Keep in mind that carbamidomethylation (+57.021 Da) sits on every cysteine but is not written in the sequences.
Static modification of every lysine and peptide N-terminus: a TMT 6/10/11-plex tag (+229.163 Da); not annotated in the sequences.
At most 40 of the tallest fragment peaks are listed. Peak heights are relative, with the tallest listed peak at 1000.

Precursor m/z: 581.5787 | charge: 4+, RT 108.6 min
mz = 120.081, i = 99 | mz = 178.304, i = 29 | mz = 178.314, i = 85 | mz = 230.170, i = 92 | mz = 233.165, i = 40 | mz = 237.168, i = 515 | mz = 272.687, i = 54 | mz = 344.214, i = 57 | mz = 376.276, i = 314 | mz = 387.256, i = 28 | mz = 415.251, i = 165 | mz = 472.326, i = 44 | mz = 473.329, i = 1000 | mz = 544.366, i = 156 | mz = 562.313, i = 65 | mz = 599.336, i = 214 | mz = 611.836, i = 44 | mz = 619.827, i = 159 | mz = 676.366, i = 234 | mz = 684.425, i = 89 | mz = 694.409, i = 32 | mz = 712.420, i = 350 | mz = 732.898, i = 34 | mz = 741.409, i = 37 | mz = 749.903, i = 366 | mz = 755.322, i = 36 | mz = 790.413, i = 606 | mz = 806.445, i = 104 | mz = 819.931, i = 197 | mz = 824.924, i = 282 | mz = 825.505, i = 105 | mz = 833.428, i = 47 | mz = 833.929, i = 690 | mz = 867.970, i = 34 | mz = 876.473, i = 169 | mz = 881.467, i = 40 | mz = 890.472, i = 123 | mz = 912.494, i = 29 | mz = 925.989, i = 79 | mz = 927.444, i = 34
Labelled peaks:
y1	376.28
y2	473.33
y2^2	237.17
y3	544.37
y3^2	272.69
y8^2	562.31
y9^2	619.83
y10^2	676.37
y11^2	749.90
y12^2	806.45
b1	344.21
b2	415.25
b4	599.34
b5	712.42
b6	825.51
b5-18	694.41
a2	387.26
a5	684.43
imm F	120.08
cleaved tag	230.17
Proposed peptides:
1. NAPSIIFIDEIDSIAPK + a sodium ion in place of a proton (+21.982 Da) (site open) (90%)
Observed mass: 2322.286 Da

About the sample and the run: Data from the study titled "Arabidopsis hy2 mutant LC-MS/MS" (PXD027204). Taxonomy: Arabidopsis thaliana. The sample: strain: Col-4; material: seedlings; genotype: wild type; medium: half-strength Murashige and Skoog, 1% sucrose, agar; fraction: 5. The sample was digested using trypsin. Spectra from Orbitrap Fusion Lumos, fragmentation method HCD.